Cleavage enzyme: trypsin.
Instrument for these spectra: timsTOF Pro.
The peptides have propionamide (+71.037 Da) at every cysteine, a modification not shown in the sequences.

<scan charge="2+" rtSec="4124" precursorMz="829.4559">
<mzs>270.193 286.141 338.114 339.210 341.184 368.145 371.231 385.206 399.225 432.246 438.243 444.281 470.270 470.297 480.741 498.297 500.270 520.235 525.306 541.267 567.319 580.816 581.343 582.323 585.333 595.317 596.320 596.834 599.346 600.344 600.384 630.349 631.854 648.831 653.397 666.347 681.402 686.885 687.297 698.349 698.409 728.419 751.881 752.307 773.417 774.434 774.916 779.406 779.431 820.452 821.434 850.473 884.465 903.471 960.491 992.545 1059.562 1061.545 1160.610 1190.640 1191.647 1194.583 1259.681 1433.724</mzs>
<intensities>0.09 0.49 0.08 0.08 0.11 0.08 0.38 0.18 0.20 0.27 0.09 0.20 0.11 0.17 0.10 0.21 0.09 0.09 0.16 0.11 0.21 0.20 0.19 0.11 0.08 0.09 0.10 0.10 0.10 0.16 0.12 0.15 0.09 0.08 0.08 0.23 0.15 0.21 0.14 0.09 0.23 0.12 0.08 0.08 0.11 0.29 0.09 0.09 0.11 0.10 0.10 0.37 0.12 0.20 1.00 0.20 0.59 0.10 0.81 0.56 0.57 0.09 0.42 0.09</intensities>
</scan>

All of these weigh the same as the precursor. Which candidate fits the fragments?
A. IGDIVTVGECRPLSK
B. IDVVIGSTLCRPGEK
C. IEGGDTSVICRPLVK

A

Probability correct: 99%
Identified fragments: 286.14 b3, 371.23 a4, 385.21 internal GDIV, 399.23 b4, 444.28 y4, 470.30 a5, 480.74 y8++, 498.30 b5, 580.82 y10++, 599.35 b6, 600.38 y5, 630.35 y11++, 686.89 y12++, 698.41 b7, 774.43 y6, 820.45 precursor-H2O++, 884.47 b9, 903.47 y7, 960.49 y8, 1059.56 y9, 1160.61 y10, 1259.68 y11